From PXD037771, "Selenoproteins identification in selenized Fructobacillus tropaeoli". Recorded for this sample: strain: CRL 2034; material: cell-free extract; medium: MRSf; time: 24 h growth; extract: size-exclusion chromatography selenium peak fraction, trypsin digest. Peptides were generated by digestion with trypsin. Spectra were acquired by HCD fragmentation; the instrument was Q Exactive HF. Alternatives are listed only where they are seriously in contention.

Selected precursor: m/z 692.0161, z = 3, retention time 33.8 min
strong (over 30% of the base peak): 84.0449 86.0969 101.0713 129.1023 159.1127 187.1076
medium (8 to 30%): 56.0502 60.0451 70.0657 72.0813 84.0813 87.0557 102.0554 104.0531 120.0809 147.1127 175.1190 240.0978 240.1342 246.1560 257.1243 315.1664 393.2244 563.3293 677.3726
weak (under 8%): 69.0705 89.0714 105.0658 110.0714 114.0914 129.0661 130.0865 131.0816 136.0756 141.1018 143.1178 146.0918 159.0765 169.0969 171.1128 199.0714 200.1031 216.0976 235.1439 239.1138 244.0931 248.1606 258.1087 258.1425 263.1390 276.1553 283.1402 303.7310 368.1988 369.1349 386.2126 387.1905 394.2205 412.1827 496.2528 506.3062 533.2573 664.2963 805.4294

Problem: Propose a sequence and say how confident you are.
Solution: SVQQEKPANESAQNGLFAR (almost certain)

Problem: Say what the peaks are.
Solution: 86.10 is imm(L/I), 159.11 is a2, 101.07 is imm(Q), 84.04 is imm(E-H2O), 187.11 is b2, 393.22 is y3, 563.33 is y5, 677.37 is y6, 240.10 is int(QE-H2O), 72.08 is imm(V), 84.08 is imm(K-NH3), 120.08 is imm(F), 175.12 is y1, 102.06 is imm(E), 70.07 is imm(P), 257.12 is int(QQ), 315.17 is b3, 60.05 is a1, 240.13 is int(EK-H2O), 87.06 is imm(N), 246.16 is y2, 171.11 is int(GL), 258.14 is int(EK), 258.11 is int(QE), 216.10 is int(NE-CO), 412.18 is int(PANE), 283.14 is int(PAN), 805.43 is y7, 244.09 is int(NE), 506.31 is y4, 143.12 is int(GL-CO), 200.10 is int(AQ), 159.08 is int(SA), 169.10 is b2-H2O, 131.08 is int(SA-CO)

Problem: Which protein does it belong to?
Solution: Cell division protein FtsZ (ftsZ, A0A3F3GWZ9), residues 328 to 346.

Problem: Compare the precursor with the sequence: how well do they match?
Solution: By calculation the m/z is 692.0153, which means an error of +1.2 ppm.

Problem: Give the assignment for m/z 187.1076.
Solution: The ion observed at m/z 187.1076 is b2. It represents the first 2 residues (SV), charge 1+.

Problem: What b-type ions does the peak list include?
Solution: b2 and b3.